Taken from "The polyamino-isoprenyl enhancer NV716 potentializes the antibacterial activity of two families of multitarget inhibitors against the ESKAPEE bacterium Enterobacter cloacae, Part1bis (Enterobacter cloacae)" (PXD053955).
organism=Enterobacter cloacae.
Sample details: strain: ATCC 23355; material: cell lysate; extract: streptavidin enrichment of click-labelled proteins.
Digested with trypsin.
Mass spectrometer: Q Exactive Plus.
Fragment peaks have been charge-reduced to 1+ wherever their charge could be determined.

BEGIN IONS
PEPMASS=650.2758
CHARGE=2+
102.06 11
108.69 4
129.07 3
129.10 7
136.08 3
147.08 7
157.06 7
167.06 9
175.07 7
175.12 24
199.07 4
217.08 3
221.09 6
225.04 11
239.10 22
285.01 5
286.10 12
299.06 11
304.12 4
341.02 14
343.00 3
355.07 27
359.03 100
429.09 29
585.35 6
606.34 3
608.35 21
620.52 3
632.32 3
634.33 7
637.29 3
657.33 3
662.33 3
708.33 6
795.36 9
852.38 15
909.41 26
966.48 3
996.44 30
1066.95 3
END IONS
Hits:
  SSESGGSAT[Formyl]FADR 85%
Modified residues: formylation on T9; Chemical formula: C51H78N16O24; Calculated monoisotopic mass: 1298.5375 Da; Mass error: -0.3 ppm; Share of listed intensity explained: 34%; Bond coverage: 8 of 12; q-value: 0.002
Assigned peaks: 175.12 (y1), 637.29 (y5), 708.33 (y6), 795.36 (y7), 852.38 (y8), 909.41 (y9), 996.44 (y10), 175.07 (b2), 304.12 (b3), 157.06 (b2-H2O), 286.10 (b3-H2O), 147.08 (a2), 102.06 (immonium E)